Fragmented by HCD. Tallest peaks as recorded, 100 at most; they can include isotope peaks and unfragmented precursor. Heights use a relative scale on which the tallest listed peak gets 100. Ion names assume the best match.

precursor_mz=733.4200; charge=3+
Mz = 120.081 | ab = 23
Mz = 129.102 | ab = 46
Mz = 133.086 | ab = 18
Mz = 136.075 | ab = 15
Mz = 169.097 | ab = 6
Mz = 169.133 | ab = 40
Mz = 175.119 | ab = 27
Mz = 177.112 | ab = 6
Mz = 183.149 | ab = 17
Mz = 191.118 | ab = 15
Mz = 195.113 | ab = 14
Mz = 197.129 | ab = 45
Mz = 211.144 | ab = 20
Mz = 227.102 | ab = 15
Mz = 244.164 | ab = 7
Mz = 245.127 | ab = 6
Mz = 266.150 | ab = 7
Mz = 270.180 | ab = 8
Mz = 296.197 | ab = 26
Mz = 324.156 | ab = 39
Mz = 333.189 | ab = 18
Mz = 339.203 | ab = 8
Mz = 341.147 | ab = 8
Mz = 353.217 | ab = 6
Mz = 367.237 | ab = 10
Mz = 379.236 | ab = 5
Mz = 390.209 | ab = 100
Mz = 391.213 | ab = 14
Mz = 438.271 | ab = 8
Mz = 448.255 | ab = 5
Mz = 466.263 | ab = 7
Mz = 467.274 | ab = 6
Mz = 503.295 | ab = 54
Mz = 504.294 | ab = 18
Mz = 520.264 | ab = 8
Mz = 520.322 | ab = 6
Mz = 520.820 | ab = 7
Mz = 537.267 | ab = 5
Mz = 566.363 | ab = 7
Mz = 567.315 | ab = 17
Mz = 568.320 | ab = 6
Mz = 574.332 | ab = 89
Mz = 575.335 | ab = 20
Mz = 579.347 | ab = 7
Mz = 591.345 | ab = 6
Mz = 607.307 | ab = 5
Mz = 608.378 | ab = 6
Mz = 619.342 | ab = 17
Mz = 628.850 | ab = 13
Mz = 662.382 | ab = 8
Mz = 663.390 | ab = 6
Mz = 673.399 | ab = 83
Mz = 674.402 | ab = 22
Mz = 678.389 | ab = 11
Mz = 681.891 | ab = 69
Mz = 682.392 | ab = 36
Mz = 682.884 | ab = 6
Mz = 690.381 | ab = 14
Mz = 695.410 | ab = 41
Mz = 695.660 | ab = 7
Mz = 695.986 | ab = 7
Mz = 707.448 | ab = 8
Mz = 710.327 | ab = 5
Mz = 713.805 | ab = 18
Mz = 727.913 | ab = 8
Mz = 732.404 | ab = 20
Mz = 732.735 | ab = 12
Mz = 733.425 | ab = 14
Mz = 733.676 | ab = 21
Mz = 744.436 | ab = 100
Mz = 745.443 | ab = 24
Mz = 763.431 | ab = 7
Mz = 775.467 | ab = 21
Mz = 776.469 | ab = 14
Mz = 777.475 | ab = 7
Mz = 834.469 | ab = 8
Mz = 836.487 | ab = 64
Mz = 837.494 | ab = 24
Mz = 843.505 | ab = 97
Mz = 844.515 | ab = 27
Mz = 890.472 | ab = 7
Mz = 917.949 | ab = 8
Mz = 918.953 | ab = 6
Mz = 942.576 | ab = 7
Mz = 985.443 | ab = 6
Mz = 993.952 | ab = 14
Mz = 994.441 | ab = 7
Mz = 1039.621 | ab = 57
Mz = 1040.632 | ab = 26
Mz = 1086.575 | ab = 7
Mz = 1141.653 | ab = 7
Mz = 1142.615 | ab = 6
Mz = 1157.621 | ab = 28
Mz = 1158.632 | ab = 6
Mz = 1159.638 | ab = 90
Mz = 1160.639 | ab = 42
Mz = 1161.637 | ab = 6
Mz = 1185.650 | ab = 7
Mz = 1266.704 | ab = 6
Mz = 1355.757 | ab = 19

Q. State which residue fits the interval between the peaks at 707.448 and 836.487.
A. Subtraction gives 129.039, which matches the residue mass of glutamate (E) (129.043).

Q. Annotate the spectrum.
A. 175.119 y1, 333.189 y3, 390.209 y4, 503.295 y5, 574.332 y6, 673.399 y7, 744.436 y8, 843.505 y9, 942.576 y10, 1039.621 y11, 520.322 y11^2, 681.891 y14^2, 270.180 b2, 367.237 b3, 608.378 b5, 707.448 b6, 836.487 b7, 467.274 b8^2, 1159.638 b10, 628.850 b11^2, 1355.757 b12, 678.389 b12^2, 727.913 b13^2, 763.431 b14^2, 245.127 y2-NH3, 591.345 b5-NH3, 1142.615 b10-NH3, 733.425 prec^3, 169.133 int PV-CO, 183.149 int PL-CO, 195.113 int PP, 197.129 int PV, 211.144 int PL, 227.102 int EP, 296.197 int PVV, 324.156 int EPP, 339.203 int PLQ, 438.271 int PLQV, 567.315 int PLQVE, 619.342 int PPEPVV, 391.213 y4+i, 504.294 y5+i, 520.820 y11^2+i, 568.320 int PLQVE+i, 575.335 y6+i, 674.402 y7+i, 682.392 y14^2+i, 745.443 y8+i, 837.494 b7+i, 844.515 y9+i, 1040.632 y11+i, 1160.639 b10+i, 1161.637 b10+2i

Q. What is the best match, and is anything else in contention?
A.
1) (ac)-VKPLQVEPPEPVVAVALGASR (confidence 99%)

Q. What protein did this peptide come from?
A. Mucosal addressin cell adhesion molecule 1 (MADCAM1, Q13477), residues 23 to 43.

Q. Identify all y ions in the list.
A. y1, y3, y4, y5, y6, y7, y8, y9, y10, y11 and y14.

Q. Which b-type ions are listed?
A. b2, b3, b5, b6, b7, b8, b10, b11, b12, b13 and b14.

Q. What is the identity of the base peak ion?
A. m/z: 390.209 | Ion: y4 | Description: the last 4 residues (GASR), charge 1+